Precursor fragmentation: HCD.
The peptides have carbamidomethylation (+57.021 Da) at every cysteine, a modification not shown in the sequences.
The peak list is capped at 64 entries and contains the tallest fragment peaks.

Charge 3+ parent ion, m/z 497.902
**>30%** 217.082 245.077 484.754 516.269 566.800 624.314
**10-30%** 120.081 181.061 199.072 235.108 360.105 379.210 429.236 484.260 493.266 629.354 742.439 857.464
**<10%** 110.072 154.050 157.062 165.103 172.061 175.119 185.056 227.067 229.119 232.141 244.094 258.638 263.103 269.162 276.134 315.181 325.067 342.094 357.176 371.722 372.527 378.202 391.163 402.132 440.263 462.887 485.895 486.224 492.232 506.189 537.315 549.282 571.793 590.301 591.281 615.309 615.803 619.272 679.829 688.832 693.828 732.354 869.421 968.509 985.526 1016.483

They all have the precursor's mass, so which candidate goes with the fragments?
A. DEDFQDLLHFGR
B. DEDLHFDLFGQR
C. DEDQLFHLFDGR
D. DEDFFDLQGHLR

Choice A, DEDFQDLLHFGR. Matched ions (b and y): 18 for A, 6 for B, 7 for C and 8 for D.

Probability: 0.99
Fragment ions: imm(H) 110.072 | imm(F) 120.081 | y1 175.119 | a2 217.082 | b2-H2O 227.067 | internal-DL 229.119 | y2 232.141 | internal-DF-CO 235.108 | internal-QD 244.094 | b2 245.077 | y4²⁺ 258.638 | internal-DF 263.103 | internal-FQ 276.134 | y5²⁺ 315.181 | b3-H2O 342.094 | internal-QDL 357.176 | b3 360.105 | y6²⁺ 371.722 | y9³⁺ 378.202 | y3 379.210 | internal-DFQ 391.163 | y7²⁺ 429.236 | y8-H2O²⁺ 484.260 | y8-NH3²⁺ 484.754 | y8²⁺ 493.266 | internal-DFQD 506.189 | y4 516.269 | y9²⁺ 566.800 | y10-H2O²⁺ 615.309 | y10-NH3²⁺ 615.803 | y10²⁺ 624.314 | y5 629.354 | y11-H2O²⁺ 679.829 | y11²⁺ 688.832 | y6 742.439 | y7 857.464 | y8 985.526